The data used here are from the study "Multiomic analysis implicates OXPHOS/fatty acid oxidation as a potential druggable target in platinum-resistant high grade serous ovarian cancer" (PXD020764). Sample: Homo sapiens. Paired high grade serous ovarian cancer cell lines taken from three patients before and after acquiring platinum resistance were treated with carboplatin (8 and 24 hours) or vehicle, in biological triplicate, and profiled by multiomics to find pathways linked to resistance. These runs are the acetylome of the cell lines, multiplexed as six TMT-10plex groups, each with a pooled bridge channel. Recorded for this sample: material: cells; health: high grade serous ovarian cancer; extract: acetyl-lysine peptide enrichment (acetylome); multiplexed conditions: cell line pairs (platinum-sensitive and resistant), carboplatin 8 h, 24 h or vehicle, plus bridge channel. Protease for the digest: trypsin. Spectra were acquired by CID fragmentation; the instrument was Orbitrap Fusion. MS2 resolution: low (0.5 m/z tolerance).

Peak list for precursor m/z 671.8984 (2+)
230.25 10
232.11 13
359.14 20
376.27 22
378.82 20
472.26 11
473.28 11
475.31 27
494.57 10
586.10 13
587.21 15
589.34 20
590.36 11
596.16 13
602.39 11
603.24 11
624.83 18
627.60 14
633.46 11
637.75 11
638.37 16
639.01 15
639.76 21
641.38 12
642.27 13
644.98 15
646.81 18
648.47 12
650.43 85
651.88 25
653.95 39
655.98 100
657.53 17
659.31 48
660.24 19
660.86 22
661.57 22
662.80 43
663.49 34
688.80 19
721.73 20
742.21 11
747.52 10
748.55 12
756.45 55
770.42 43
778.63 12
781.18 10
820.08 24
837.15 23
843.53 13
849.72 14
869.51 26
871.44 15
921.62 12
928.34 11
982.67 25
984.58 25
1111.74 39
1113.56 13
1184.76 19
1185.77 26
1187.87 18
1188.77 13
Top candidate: [+229.1629]-ELNK[+42.0106]ILEGR
Assignment confidence: 99%
Elemental formula: C56[13C]4H104N15[15N]O18
Calculated mass: 1341.7819 Da
Explained intensity: 21%
Cleavages seen: 6 of 8
Source protein: Dihydrolipoyllysine-residue acetyltransferase component of pyruvate dehydrogenase complex, mitochondrial (DLAT, P10515)
Residues: 463-471
Observed mass: 1341.782 Da
Residues the ladder does not order: N3-K4, G8-R9
Annotated peaks:
230.25 10 ?
232.11 13 y2
359.14 20 b1
376.27 22 ?
378.82 20 ?
472.26 11 b2
473.28 11 ?
475.31 27 ?
494.57 10 ?
586.10 13 ?
587.21 15 y5
589.34 20 ?
590.36 11 ?
596.16 13 ?
602.39 11 ?
603.24 11 ?
624.83 18 ?
627.60 14 ?
633.46 11 ?
637.75 11 ?
638.37 16 ?
639.01 15 ?
639.76 21 ?
641.38 12 ?
642.27 13 ?
644.98 15 ?
646.81 18 ?
648.47 12 ?
650.43 85 ?
651.88 25 ?
653.95 39 ?
655.98 100 ?
657.53 17 ?
659.31 48 ?
660.24 19 ?
660.86 22 ?
661.57 22 ?
662.80 43 prec-H2O²⁺
663.49 34 ?
688.80 19 ?
721.73 20 ?
742.21 11 ?
747.52 10 ?
748.55 12 ?
756.45 55 b4
770.42 43 ?
778.63 12 ?
781.18 10 ?
820.08 24 ?
837.15 23 ?
843.53 13 ?
849.72 14 ?
869.51 26 b5
871.44 15 y7
921.62 12 ?
928.34 11 ?
982.67 25 b6
984.58 25 y8
1111.74 39 b7
1113.56 13 ?
1184.76 19 ?
1185.77 26 ?
1187.87 18 ?
1188.77 13 ?